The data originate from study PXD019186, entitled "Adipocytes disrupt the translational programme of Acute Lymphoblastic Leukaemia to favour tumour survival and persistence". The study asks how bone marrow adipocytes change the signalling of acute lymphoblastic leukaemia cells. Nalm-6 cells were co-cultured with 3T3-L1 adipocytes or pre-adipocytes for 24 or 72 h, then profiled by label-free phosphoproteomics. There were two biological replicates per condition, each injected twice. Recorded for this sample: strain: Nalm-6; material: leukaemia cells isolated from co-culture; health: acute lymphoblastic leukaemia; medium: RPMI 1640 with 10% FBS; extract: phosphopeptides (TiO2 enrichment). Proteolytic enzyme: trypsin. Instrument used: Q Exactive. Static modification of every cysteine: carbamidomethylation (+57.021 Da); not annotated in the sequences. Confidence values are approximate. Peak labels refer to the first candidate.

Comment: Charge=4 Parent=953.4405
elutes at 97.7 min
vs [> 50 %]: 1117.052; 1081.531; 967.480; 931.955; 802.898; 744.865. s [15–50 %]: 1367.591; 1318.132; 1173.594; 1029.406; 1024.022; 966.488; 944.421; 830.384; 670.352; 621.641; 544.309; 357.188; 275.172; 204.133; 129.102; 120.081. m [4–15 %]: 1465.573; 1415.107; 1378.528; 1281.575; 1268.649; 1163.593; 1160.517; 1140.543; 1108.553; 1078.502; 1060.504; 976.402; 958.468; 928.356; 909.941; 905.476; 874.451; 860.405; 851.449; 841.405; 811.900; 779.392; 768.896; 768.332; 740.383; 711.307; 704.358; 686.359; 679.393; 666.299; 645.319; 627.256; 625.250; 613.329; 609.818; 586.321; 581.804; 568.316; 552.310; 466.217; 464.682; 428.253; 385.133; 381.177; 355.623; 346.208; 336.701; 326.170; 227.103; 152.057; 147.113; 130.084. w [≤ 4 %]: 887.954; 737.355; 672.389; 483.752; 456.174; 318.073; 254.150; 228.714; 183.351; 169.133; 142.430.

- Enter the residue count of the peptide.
  Number of residues: 38.

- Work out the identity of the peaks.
  120.081 immonium F, 129.102 y(1)-H2O, 130.084 y(1)-NH3, 147.113 y(1), 204.133 y(2), 275.172 y(3), 346.208 y(4), 381.177 int(PPAD), 385.133 int(GPDD), 428.253 b(4), 456.174 y(9)-NH3++, 464.682 y(9)++, 466.217 y(10)-H3PO4++, 483.752 b(10)++, 544.309 y(6), 568.316 b(6)-H2O, 586.321 b(6), 613.329 y(7)-H3PO4, 621.641 b(19)+++, 645.319 b(20)+++, 670.352 y(8)-H3PO4, 711.307 y(7), 768.332 y(8), 830.384 y(9)-H3PO4, 851.449 b(9), 874.451 b(18)++, 928.356 y(9), 931.955 b(19)++, 958.468 b(20)-H2O++, 966.488 b(10), 967.480 b(20)++, 1024.022 b(21)++, 1029.406 y(10), 1078.502 y(11)-H3PO4, 1081.531 b(22)++, 1108.553 b(23)-NH3++, 1117.052 b(23)++, 1140.543 b(12), 1173.594 b(24)++, 1268.649 b(13), 1318.132 b(27)++, 1367.591 y(14)-H3PO4, 1378.528 y(13), 1465.573 y(14)

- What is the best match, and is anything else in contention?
  KEGITGPPADSSKPIGPDDAIDALSSDFTCGS(ph)PTAAGK [99%]